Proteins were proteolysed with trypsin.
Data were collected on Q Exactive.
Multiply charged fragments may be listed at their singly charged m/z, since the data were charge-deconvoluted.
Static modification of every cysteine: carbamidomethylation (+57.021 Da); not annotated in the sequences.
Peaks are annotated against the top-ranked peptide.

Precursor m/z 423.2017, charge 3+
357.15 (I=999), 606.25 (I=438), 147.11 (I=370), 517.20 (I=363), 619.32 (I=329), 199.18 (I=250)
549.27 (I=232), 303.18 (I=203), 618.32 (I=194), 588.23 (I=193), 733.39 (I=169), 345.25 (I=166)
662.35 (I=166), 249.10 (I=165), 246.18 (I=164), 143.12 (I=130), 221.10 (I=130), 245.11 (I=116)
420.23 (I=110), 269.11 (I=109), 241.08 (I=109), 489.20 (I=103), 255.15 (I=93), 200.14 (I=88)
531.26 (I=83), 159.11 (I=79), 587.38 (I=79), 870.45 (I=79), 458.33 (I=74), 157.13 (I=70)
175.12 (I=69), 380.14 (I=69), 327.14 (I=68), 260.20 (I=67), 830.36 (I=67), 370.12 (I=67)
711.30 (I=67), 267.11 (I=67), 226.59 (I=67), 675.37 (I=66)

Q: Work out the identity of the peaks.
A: y(1) at 147.11; y(2) at 260.20; y(3) at 420.23; y(4) at 549.27; y(5) at 662.35; y(6) at 733.39; y(7) at 870.45; b(2) at 267.11; b(5) at 606.25; y(4)-H2O at 531.26; b(2)-H2O at 249.10; b(3)-H2O at 380.14; b(4)-H2O at 517.20; b(5)-H2O at 588.23; b(7)-H2O at 830.36; int. HM at 269.11

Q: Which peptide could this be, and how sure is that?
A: EHMHALECLK
Estimated confidence: high

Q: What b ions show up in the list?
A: b2 and b5.

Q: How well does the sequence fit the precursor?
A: -1.3 ppm, based on a calculated m/z of 423.2022.

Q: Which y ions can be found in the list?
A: y1, y2, y3, y4, y5, y6 and y7.